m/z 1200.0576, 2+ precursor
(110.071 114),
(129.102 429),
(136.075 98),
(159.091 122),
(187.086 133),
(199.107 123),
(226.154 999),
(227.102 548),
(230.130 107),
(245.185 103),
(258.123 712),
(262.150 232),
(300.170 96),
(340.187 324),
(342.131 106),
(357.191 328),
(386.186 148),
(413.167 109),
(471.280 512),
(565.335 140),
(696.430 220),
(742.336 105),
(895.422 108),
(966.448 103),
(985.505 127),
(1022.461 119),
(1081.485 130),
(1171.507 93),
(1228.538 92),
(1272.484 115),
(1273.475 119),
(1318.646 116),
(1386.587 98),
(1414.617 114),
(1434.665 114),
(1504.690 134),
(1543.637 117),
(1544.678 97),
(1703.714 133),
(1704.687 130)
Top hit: AWVWNTHADFADEC(cam)PKPELL (confidence 99%)
PTMs: carbamidomethylation on C14 | Theoretical neutral mass: 2398.1052 Da | Precursor mass error: -1.9 ppm | Cleavages seen: 11 of 19 | Source protein: Ran-specific GTPase-activating protein (RANBP1, P43487) | Location: 119-138 | Precursor neutral mass: 2398.101 Da
Peak assignments: 110.071 [H immonium]; 159.091 [W immonium]; 199.107 [internal PE-CO]; 226.154 [internal PK]; 227.102 [internal PE]; 230.130 [a2]; 245.185 [y2]; 258.123 [b2]; 340.187 [internal PEL]; 357.191 [b3]; 386.186 [internal C(cam)PK]; 471.280 [y4]; 565.335 [internal PKPEL]; 696.430 [y6]; 895.422 [b7]; 966.448 [b8]; 985.505 [y8]; 1081.485 [b9]; 1228.538 [b10]; 1318.646 [y11]; 1414.617 [b12]; 1504.690 [y13]; 1543.637 [b13]; 1703.714 [b14]

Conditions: Biological source: Homo sapiens. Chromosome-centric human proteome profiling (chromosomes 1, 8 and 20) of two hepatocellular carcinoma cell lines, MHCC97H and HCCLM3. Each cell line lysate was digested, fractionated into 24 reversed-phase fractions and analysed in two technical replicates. Recorded for this sample: run type: fraction series; strain: HCCLM3; material: cells; health: hepatocellular carcinoma; method: Q Exactive, data-dependent LC-MS/MS. Fragmentation mode: HCD.